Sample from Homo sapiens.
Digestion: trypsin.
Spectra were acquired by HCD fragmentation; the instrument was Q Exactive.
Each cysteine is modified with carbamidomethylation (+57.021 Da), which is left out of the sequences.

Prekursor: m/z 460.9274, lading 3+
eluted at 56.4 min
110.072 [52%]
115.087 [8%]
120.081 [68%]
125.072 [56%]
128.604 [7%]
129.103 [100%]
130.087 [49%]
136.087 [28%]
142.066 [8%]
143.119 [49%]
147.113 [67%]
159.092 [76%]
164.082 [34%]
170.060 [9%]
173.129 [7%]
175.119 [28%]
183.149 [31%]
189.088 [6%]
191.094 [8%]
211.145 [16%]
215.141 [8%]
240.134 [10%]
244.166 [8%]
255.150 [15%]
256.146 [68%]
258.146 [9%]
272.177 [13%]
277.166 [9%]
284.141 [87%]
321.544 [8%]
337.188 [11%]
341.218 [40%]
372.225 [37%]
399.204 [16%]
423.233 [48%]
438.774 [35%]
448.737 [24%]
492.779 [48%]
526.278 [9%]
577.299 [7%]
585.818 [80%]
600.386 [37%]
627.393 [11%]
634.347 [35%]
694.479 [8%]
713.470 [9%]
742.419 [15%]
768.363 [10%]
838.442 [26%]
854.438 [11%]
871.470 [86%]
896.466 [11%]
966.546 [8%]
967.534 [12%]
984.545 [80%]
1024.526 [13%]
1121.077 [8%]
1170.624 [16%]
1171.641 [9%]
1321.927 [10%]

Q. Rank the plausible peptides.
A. IPWLEDRVPQK
Confidence: 99%

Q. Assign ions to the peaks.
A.
129.103  y1-H2O
130.087  y1-NH3
147.113  y1
159.092  immonium W
183.149  a2
211.145  b2
256.146  int(PW-CO)
258.146  y2-NH3
284.141  int(PW)
372.225  y3
423.233  y10³⁺
492.779  y8²⁺
577.299  y9-NH3²⁺
585.818  y9²⁺
627.393  y5
634.347  y10²⁺
742.419  y6
854.438  y7-NH3
871.470  y7
966.546  y8-H2O
967.534  y8-NH3
984.545  y8
1170.624  y9